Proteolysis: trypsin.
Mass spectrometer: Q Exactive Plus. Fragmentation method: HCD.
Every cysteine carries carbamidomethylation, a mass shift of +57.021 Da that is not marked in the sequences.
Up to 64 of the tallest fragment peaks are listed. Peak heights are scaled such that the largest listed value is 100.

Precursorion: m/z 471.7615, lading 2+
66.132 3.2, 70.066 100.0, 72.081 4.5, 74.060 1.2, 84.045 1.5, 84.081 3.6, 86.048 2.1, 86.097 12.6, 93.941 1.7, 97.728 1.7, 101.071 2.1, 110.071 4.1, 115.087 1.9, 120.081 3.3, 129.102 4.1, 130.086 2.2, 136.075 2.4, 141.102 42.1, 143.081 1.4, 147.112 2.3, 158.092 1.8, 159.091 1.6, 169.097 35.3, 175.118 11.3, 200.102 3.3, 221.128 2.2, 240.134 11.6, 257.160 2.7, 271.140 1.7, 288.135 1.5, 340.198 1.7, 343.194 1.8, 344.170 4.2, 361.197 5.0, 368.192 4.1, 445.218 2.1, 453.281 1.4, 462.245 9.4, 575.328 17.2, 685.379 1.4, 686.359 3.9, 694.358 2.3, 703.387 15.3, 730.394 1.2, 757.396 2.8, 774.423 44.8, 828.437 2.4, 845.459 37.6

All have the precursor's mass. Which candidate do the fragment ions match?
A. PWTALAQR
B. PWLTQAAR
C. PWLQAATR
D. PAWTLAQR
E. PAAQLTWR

PAAQLTWR, choice E. Match counts for b and y ions: 2 for A, 2 for B, 2 for C, 4 for D and 10 for E.

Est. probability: 99%
Identified fragments: {"175.118": "y1 +R", "361.197": "y2 +W", "462.245": "y3 +T", "575.328": "y4 +L", "703.387": "y5 +Q", "774.423": "y6 +A", "845.459": "y7 +A", "169.097": "b2 +PA", "240.134": "b3 +A", "368.192": "b4 +Q", "158.092": "y1-NH3", "344.170": "y2-NH3", "445.218": "y3-NH3", "685.379": "y5-H2O", "686.359": "y5-NH3", "343.194": "y5-H2O++", "757.396": "y6-NH3", "828.437": "y7-NH3", "141.102": "a2", "340.198": "a4", "115.087": "int AA-CO", "143.081": "int AA", "200.102": "int AQ", "271.140": "int AAQ", "288.135": "int TW", "70.066": "immonium P", "74.060": "immonium T", "84.045": "immonium Q-NH3", "86.097": "immonium L/I", "101.071": "immonium Q", "159.091": "immonium W"}